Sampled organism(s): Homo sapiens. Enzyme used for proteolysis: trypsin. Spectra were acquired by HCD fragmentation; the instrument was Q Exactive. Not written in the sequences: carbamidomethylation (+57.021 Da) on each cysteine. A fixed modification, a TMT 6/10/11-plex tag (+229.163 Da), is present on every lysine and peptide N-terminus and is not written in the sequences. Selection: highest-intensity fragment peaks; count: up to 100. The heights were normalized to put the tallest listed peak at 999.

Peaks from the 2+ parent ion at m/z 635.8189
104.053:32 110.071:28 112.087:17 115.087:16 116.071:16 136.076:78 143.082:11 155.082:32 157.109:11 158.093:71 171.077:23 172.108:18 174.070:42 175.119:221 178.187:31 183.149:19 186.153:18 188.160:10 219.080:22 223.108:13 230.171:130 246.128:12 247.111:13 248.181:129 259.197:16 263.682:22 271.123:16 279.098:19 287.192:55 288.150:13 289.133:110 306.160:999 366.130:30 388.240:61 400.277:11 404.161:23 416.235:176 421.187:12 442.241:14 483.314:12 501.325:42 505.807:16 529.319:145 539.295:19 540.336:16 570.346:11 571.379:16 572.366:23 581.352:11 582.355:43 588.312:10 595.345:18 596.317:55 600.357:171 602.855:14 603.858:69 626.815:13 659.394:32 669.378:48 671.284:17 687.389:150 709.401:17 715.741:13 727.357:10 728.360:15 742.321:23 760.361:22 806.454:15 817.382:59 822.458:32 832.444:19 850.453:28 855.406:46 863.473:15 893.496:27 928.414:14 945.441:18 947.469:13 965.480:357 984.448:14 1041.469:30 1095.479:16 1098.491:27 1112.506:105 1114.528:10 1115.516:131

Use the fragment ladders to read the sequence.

Precursor m/z 635.8189, charge 2+, neutral mass 1269.623 Da.

y series, read from the C-terminus, starting from water plus a proton (19.018):
y1 175.119: +156.101 = R
y2 306.160: +131.041 = M
y3 421.187: +115.027 = D
y5 671.284: +250.097 = a gap consistent with S + Y
y6 742.321: +71.037 = A
y7 855.406: +113.085 = L/I
y8 984.448: +129.042 = E
What is left from the last y ion to MH+: 286.18 = G with the terminal +229.16

Reading the b ions from the N-terminus, with a proton (1.007) as the start:
b1 287.192: +286.185 = G with the terminal +229.16
b2 416.235: +129.043 = E
b3 529.319: +113.084 = L/I
b4 600.357: +71.038 = A
b5 687.389: +87.032 = S
b6 850.453: +163.064 = Y
b7 965.480: +115.027 = D
Remaining mass between the last b ion and MH+ - H2O: 287.14 = a gap consistent with M + R, or T + W

So the match is GELASYDMR, and its mass works out to 1269.623 Da. Telling L from I takes more than these masses.

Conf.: 0.99
Peak identities:
mz,ion
104.053,imm M
112.087,imm R-NH3
136.076,imm Y
157.109,y1-H2O
158.093,y1-NH3
175.119,y1
230.171,tag ion
259.197,a1
279.098,int(YD)
287.192,b1
288.150,y2-H2O
289.133,y2-NH3
306.160,y2
366.130,int(SYD)
388.240,a2
404.161,y3-NH3
416.235,b2
421.187,y3
501.325,a3
529.319,b3
572.366,a4
600.357,b4
626.815,p-H2O++
659.394,a5
669.378,b5-H2O
671.284,y5
687.389,b5
742.321,y6
822.458,a6
832.444,b6-H2O
850.453,b6
855.406,y7
947.469,b7-H2O
965.480,b7
984.448,y8